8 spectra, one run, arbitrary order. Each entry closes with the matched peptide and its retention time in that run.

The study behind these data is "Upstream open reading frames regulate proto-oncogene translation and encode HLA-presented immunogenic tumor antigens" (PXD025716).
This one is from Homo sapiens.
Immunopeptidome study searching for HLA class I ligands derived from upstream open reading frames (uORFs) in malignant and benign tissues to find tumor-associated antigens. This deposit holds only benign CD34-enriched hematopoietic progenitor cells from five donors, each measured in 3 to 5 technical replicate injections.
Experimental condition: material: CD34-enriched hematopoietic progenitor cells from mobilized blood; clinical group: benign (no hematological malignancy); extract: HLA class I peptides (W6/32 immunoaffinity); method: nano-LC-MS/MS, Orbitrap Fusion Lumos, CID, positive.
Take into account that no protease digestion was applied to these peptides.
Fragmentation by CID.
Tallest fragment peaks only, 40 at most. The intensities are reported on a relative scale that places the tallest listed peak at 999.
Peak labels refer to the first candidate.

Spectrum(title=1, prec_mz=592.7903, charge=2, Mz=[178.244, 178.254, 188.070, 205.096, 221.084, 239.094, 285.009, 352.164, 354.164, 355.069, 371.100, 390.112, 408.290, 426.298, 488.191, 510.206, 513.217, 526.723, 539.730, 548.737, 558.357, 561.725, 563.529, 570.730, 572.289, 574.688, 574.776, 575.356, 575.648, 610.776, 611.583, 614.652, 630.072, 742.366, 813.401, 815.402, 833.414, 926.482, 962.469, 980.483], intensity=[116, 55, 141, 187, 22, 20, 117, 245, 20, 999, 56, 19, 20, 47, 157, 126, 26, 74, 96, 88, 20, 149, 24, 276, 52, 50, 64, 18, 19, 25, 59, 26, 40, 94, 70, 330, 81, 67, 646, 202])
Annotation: {"y1": 205.096, "y2": 352.164, "y5": 742.366, "y6": 813.401, "y7": 926.482, "b7": 833.414, "b8": 980.483, "b3-H2O": 354.164, "b7-H2O": 815.402, "b8-H2O": 962.469}
What it could be:
1) EELARSFFW (0.99)
RT (min): 79.6

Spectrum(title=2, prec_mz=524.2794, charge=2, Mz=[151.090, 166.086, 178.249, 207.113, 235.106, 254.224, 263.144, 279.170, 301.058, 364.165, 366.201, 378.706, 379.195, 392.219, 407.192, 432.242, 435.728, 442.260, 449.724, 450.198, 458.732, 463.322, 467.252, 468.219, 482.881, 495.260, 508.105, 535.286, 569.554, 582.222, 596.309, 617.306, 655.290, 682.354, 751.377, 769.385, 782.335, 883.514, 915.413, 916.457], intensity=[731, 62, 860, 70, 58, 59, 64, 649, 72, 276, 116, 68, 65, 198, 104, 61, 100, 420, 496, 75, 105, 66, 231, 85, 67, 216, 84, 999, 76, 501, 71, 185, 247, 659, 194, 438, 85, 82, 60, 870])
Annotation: {"y2": 279.170, "y3": 366.201, "b3": 379.195, "b5": 535.286, "b6": 682.354, "b7": 769.385, "b8": 916.457, "b8++": 458.732, "y4-H2O": 495.260, "b7-H2O": 751.377, "b8-H2O++": 449.724, "internal-FS-CO": 207.113, "internal-FS": 235.106, "internal-YSGV": 407.192}
What it could be:
1) KYSGVFSFL (0.99)
RT (min): 82.6

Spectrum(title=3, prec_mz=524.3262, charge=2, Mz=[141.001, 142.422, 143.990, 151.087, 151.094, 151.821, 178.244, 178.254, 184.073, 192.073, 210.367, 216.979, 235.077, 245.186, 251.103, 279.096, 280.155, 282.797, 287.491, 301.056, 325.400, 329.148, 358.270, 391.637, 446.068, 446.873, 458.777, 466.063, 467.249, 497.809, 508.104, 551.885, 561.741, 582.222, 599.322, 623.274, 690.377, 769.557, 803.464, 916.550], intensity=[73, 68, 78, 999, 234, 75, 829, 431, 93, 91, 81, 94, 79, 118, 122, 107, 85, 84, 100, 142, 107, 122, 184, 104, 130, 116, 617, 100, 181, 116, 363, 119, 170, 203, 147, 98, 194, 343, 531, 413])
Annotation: {"y2": 245.186, "y3": 358.270, "y7": 769.557, "b2": 279.096, "b6": 690.377, "b7": 803.464, "b8": 916.550, "b8++": 458.777, "a2": 251.103}
What it could be:
1) DYAKVLLLI (0.98)
RT (min): 93.4

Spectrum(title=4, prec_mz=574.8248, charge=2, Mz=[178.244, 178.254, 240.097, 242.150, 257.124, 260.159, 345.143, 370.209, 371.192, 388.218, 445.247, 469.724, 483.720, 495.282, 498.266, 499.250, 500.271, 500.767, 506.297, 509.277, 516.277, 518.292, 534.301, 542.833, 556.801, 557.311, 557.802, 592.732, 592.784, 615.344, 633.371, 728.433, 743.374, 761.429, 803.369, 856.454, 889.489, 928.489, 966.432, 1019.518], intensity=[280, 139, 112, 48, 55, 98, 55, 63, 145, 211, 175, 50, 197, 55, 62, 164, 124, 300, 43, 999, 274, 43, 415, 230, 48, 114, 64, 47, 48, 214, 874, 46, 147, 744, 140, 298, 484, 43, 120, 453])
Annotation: {"y2": 260.159, "y3": 388.218, "y4": 516.277, "y5": 615.344, "y6": 728.433, "b4": 534.301, "b5": 633.371, "b6": 761.429, "b7": 889.489, "b7++": 445.247, "b8++": 509.277, "y2-H2O": 242.150, "y3-H2O": 370.209, "y3-NH3": 371.192, "y4-H2O": 498.266, "y4-NH3": 499.250, "b8-H2O++": 500.271, "b8-NH3++": 500.767, "internal-QQ": 257.124}
What it could be:
1) RYTIVQQQI (0.99)
RT (min): 46.1

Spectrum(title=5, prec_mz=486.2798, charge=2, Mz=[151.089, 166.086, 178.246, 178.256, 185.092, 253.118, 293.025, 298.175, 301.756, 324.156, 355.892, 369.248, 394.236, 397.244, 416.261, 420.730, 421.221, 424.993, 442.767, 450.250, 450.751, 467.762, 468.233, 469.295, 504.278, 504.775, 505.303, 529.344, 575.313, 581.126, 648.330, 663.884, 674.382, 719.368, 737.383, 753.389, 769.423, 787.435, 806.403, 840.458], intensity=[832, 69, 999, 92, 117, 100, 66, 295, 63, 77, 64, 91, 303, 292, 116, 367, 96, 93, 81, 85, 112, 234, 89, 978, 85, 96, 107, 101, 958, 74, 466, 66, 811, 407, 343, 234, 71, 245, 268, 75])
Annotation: {"y4": 504.278, "y5": 575.313, "y6": 674.382, "y7++": 394.236, "y8++": 442.767, "b2": 185.092, "b3": 298.175, "b4": 397.244, "b8": 840.458, "b8++": 420.730, "a4": 369.248}
What it could be:
1) SPIVARTDL (0.99)
RT (min): 41.6

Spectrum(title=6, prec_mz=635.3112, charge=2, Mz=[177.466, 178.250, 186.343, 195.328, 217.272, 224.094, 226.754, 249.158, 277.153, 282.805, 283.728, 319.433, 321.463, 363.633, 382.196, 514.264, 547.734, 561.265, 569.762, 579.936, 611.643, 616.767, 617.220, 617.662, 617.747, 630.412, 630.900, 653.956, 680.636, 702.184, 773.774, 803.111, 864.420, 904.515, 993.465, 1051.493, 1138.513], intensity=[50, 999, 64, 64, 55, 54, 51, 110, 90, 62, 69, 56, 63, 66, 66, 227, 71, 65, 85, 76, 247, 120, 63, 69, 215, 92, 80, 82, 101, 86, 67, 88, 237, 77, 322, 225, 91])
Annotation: {"y3": 382.196, "y7": 864.420, "y8": 993.465, "b2": 277.153, "b8": 1051.493, "b9": 1138.513, "b9++": 569.762, "a2": 249.158}
What it could be:
1) IYEPHFTYSL (0.99)
RT (min): 72.5

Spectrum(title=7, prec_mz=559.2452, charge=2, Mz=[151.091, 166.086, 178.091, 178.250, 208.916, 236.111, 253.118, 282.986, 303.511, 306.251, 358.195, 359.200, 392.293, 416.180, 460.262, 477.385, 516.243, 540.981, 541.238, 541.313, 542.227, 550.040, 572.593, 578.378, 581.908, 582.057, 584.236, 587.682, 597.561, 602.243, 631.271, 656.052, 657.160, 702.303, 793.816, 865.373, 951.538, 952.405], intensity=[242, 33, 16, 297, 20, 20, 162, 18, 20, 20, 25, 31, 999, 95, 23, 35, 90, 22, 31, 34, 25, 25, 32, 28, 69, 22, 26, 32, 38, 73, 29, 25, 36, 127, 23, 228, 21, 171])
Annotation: {"y1": 166.086, "y2": 253.118, "y3": 416.180, "y5": 602.243, "b4": 516.243, "b5": 631.271, "b6": 702.303, "b7": 865.373, "b8": 952.405, "y5-H2O": 584.236}
What it could be:
1) [Gln->pyro-Glu]-QYLQDAYSF (0.99)
RT (min): 101.2

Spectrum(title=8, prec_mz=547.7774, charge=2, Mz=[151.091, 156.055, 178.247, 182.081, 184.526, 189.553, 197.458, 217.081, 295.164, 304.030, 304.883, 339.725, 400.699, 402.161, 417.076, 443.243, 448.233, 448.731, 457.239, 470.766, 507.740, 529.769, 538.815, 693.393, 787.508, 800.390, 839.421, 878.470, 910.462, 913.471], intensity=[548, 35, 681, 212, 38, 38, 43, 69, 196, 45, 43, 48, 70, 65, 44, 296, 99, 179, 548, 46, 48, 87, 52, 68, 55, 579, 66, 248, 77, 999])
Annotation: {"y1": 182.081, "y2": 295.164, "y5": 693.393, "y7": 878.470, "b2": 217.081, "b4": 402.161, "b7": 800.390, "b7++": 400.699, "b8": 913.471, "b8++": 457.239, "b8-H2O++": 448.233, "b8-NH3++": 448.731}
What it could be:
1) SENAERILY (0.99)
RT (min): 41.8